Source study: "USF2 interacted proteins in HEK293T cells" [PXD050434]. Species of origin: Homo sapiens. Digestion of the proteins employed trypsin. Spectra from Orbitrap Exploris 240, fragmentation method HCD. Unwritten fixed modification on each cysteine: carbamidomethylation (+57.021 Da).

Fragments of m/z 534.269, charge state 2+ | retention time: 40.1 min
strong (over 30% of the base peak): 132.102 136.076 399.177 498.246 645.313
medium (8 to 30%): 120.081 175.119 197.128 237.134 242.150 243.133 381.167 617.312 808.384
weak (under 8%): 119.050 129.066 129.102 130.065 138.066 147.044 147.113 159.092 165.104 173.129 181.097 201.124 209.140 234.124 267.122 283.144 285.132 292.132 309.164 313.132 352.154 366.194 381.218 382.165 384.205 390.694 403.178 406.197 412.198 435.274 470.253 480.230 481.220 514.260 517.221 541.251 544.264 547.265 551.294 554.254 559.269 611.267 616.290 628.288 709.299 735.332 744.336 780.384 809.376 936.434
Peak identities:
| m/z | ion |
|---|---|
| 132.102 | y1 +L |
| 399.177 | b3 +NFH |
| 498.246 | b4 +V |
| 645.313 | b5 +F |
| 808.384 | b6 +Y |
| 936.434 | b7 +Q |
| 242.150 | y2-H2O |
| 243.133 | y2-NH3 |
| 406.197 | y3-NH3 |
| 381.167 | b3-H2O |
| 480.230 | b4-H2O |
| 481.220 | b4-NH3 |
| 628.288 | b5-NH3 |
| 234.124 | a2 |
| 470.253 | a4 |
| 780.384 | a6 |
| 209.140 | int. HV-CO |
| 237.134 | int. HV |
| 285.132 | int. FH |
| 292.132 | int. YQ |
| 384.205 | int. FHV |
| 547.265 | int. HVFY |
| 120.081 | imm. F |
| 136.076 | imm. Y |
ID: NFHVFYQL
Chance of being right: 98%
Alternatives: none
Modified residues: none
Molecular formula: C53H70N12O12
Explained intensity: 74%
Bond coverage: 5 of 7
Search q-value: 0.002
Protein's organism: Homo sapiens
Observed mass: 1066.523 Da
Peptide ends: one end was not made by the enzyme
Residues whose order the peaks leave open: N1-H3